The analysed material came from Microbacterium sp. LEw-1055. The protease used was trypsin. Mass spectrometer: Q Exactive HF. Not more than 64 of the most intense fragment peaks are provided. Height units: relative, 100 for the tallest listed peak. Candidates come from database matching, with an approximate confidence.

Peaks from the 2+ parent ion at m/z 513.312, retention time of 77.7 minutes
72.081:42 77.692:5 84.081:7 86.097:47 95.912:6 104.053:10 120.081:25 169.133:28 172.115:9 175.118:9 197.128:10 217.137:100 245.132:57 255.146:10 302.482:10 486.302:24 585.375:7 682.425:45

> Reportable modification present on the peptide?
Modifications to report: none.

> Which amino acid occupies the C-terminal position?
R = arginine.

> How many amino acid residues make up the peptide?
9 residues in total.

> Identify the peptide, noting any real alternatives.
MLVPVTLPR
Confidence: 99%

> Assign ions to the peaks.
72.081 V immonium; 86.097 L/I immonium; 104.053 M immonium; 169.133 VP-CO internal; 175.118 y1; 197.128 VP internal; 217.137 a2; 245.132 b2; 255.146 y2-NH3; 486.302 y4; 585.375 y5; 682.425 y6

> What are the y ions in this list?
y1, y4, y5 and y6.

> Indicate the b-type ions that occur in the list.
b2.

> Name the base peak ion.
Identity of m/z 217.137: a2 - the first 2 residues (ML), charge 1+, minus CO.

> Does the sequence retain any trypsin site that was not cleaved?
Missed cleavages: none.